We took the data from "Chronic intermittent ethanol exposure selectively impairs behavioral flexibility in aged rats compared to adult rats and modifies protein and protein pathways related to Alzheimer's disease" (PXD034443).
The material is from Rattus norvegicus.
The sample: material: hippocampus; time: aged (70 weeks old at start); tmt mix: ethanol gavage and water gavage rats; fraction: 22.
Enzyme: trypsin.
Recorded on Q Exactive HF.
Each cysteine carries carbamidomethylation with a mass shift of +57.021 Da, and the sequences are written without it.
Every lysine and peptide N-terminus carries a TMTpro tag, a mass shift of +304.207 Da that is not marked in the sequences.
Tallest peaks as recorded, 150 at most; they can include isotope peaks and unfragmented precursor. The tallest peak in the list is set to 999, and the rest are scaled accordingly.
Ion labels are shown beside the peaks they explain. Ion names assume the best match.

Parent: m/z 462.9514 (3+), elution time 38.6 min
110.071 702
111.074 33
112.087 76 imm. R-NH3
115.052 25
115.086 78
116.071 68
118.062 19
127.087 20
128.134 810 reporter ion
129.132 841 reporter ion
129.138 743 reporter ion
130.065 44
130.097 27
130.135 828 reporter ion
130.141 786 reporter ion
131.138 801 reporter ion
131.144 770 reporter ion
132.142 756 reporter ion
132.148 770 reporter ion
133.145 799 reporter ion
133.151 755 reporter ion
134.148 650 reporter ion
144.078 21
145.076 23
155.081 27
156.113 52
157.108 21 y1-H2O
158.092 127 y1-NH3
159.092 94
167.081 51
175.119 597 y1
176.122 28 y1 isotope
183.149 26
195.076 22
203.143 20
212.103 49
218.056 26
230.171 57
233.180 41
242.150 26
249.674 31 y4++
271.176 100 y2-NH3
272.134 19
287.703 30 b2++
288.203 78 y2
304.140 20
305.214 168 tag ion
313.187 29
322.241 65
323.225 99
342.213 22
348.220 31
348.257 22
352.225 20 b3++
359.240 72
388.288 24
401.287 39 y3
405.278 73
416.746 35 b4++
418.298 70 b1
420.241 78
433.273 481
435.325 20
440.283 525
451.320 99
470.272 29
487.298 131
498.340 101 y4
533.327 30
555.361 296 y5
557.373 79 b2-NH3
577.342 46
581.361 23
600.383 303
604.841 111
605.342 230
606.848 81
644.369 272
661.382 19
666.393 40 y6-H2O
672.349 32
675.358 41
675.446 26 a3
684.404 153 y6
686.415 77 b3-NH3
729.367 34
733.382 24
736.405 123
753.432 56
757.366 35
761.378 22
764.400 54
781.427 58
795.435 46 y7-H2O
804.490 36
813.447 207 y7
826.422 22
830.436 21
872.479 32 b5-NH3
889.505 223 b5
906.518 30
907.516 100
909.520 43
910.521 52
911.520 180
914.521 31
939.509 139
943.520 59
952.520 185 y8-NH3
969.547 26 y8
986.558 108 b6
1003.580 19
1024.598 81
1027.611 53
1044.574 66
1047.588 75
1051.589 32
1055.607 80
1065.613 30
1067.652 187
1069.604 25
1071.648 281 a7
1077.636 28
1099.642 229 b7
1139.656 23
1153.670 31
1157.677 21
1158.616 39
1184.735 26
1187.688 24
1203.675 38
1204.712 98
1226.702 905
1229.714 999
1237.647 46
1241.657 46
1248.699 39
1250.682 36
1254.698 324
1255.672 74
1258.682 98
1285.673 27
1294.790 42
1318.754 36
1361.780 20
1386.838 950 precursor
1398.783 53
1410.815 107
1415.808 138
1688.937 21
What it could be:
  LREEGPIIR (confidence 99%)
Calculated monoisotopic mass: 1385.8315 Da; Share of listed intensity explained: 59%; Backbone bonds with an ion: 8 of 8; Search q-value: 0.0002; Stretches of unproven order: none